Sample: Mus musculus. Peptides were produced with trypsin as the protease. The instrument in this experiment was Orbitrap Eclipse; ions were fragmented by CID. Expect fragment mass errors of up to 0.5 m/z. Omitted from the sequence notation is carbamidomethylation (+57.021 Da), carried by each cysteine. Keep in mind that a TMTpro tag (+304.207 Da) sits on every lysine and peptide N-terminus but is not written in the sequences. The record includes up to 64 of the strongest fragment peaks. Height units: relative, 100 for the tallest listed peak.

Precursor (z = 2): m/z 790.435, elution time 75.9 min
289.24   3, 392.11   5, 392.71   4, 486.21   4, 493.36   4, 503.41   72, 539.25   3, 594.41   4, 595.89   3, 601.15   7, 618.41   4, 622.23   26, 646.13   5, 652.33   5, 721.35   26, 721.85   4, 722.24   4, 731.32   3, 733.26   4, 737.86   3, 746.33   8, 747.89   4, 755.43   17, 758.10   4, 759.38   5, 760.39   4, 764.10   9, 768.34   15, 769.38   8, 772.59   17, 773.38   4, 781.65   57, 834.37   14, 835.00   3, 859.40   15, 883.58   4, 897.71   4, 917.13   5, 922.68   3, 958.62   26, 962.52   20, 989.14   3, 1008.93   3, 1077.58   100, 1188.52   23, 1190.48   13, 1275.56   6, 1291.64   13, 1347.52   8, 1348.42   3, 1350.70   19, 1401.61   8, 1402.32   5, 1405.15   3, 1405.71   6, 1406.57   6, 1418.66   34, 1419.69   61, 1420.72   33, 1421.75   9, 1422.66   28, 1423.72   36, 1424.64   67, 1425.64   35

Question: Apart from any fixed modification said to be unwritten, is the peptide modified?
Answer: Nope.

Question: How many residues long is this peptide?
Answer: 11 residues.

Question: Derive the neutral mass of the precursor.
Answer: 1578.855 Da, the result of (m/z minus 1.00728) times 2.

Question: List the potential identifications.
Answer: STEVLQDLTNR 0.99

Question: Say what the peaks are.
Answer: b7 = 1077.58 | y4 = 503.41 | parent-H2O(2+) = 781.65 | y8 = 958.62 | b4 = 721.35 | b3 = 622.23 | y10 = 1188.52 | b6 = 962.52 | y7 = 859.40 | b5 = 834.37 | b9 = 1291.64 | b8 = 1190.48 | y6 = 746.33 | y5-NH3 = 601.15 | b10 = 1405.71 | b10 isotope = 1406.57 | b1 = 392.11 | a3 = 594.41 | y5 = 618.41 | b2 = 493.36 | y4-NH3 = 486.21 | y2 = 289.24

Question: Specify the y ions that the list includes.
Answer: y2, y4, y5, y6, y7, y8 and y10.

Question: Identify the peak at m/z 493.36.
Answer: The peak at m/z 493.36 is the ion b2, which here means the first 2 residues (ST), charge 1+.